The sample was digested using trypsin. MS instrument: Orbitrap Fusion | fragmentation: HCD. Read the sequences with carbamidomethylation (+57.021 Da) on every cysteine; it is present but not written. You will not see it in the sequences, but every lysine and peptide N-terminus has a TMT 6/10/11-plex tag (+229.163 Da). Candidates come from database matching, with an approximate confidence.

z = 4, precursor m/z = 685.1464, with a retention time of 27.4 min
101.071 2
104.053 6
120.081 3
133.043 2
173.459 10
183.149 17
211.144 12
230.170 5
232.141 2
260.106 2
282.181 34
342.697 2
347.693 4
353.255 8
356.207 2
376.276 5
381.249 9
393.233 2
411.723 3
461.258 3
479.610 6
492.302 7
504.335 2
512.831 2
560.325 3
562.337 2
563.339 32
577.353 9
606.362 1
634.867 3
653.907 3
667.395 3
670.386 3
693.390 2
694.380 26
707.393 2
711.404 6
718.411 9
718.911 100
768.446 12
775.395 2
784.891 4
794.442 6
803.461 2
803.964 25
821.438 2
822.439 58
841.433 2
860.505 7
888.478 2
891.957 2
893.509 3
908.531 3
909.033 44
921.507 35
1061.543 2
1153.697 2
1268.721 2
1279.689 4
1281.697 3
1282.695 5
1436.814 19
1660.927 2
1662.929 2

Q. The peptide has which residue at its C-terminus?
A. The residue is lysine (K).

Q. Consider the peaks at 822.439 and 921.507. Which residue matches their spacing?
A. The observed gap, 99.068, agrees with the residue mass of valine (V), 99.068.

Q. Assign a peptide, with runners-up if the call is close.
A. YVAMQVPIAVPADEKYQK 99%

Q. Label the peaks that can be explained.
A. y8^2+ (718.911); b5 (822.439); y12^2+ (909.033); b6 (921.507); internal PIA (282.181); b3 (563.339); b4 (694.380); y10^2+ (803.964); y8 (1436.814); internal PI-CO (183.149); internal PI (211.144); y9^2+ (768.446); y5^2+ (577.353); internal VPIA (381.249); b2 (492.302); y11^2+ (860.505); Imm-M (104.053); a5 (794.442); y8^3+ (479.610); whole tag (230.170); y1 (376.276); y7^2+ (670.386); y6^2+ (634.867); a6 (893.509); y3 (667.395); y5 (1153.697); Imm-Q (101.071); b1 (393.233); y4^2+ (512.831); internal MQ (260.106); y2 (504.335); y6 (1268.721); y12^3+ (606.362)

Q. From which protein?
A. Isoform 3 of Calcium-binding tyrosine phosphorylation-regulated protein (CABYR, O75952-3), residues 290 to 307.

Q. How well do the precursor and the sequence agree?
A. m/z calculated: 685.1446. Resulting error: +2.6 ppm.